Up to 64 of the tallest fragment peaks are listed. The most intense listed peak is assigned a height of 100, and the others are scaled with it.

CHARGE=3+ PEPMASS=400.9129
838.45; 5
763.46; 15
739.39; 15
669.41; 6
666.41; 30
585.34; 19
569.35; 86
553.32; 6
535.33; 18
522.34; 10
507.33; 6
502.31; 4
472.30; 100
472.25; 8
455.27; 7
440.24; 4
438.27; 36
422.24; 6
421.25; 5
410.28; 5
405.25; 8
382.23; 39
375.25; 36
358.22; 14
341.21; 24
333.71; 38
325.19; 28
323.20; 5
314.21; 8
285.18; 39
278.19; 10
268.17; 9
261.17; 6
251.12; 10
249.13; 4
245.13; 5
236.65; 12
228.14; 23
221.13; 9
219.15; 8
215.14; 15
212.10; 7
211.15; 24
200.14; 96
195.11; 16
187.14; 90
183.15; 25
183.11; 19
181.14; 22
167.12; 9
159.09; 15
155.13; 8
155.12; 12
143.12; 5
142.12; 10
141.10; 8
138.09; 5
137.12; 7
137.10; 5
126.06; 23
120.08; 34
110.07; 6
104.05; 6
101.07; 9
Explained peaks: 181.14: y1 +R[Label:13C(6)], 278.19: y2 +P, 375.25: y3 +P, 472.30: y4 +P, 236.65: y4++, 569.35: y5 +P, 285.18: y5++, 666.41: y6 +P, 333.71: y6++, 763.46: y7 +P, 382.23: y7++, 228.14: b2 +NL, 325.19: b3 +P, 438.27: b4 +L, 535.33: b5 +P, 261.17: y2-NH3, 358.22: y3-NH3, 455.27: y4-NH3, 421.25: b4-NH3, 200.14: a2, 410.28: a4, 507.33: a5, 167.12: int PP-CO, 183.15: int LP-CO, 195.11: int PP, 211.15: int LP, 405.25: int PLPP
Candidates, best first:
  NLPLPPPPPPR[Label:13C(6)], probability 99%
Modifications: a heavy SILAC label on R11
Calculated monoisotopic mass: 1199.7122 Da
Bonds covered: 9 of 10
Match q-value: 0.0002
Source protein: Heterogeneous nuclear ribonucleoprotein K (HNRNPK, P61978)
Protein's organism: Homo sapiens
Observed mass: 1199.717 Da

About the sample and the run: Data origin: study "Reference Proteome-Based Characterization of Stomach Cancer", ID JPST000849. Derived from Homo sapiens. Sample details: strain: SNU-16; material: cells; health: stomach cancer; fraction: fraction 6. Protease for the digest: trypsin. The spectra come from Q Exactive, and fragmentation was by HCD.